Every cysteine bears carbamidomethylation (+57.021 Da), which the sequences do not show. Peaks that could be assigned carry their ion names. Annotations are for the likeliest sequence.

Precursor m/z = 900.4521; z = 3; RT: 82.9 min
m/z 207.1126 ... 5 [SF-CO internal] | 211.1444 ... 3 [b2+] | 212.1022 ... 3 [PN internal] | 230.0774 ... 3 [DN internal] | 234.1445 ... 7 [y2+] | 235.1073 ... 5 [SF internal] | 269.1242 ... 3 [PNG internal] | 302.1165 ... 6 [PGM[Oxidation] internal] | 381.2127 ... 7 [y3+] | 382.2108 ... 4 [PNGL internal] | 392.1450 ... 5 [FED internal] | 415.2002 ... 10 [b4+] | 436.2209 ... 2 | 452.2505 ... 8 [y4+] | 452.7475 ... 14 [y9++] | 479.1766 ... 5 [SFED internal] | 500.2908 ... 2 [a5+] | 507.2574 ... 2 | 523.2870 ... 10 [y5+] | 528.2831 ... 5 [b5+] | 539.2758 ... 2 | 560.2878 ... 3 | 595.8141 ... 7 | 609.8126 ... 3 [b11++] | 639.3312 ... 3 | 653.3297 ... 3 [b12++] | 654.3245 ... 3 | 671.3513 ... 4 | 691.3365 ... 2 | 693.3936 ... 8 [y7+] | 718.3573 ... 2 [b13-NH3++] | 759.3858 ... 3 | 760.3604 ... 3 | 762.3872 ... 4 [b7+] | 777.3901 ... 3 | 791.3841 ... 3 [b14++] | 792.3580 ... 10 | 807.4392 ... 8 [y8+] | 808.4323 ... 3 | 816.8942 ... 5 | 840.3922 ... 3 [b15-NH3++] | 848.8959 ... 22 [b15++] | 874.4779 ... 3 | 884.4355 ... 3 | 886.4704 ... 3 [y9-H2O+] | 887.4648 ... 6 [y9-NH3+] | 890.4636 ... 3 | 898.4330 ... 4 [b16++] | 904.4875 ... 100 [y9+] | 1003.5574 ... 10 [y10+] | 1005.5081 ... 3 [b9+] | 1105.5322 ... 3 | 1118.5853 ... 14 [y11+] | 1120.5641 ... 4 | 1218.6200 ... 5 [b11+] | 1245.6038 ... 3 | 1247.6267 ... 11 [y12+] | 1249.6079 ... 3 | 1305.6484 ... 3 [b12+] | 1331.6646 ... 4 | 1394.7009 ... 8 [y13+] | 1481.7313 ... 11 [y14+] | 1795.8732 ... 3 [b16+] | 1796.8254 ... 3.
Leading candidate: LPGM[Oxidation]LSFKDNVSFEDVPNGLAAFSK
Confidence: 99%
Not ruled out: none
Mass error: +1.2 ppm
Share of listed intensity explained: 80%
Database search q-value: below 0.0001
Precursor neutral mass: 2698.334 Da
Residues whose order the peaks leave open: L1-P2, G3-M4, S6-F7, K8-D9, N10-V11, G19-L20, S24-K25

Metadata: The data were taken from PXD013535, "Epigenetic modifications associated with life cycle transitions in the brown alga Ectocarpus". The sample is from Ectocarpus siliculosus. Sample details: strain: Ec32; material: histones from isolated nuclei; extract: acid-extracted histones, SDS-PAGE gel band, protease digest. Cleaved with trypsin. The measurements used Q Exactive HF-X as the mass spectrometer and HCD for fragmentation.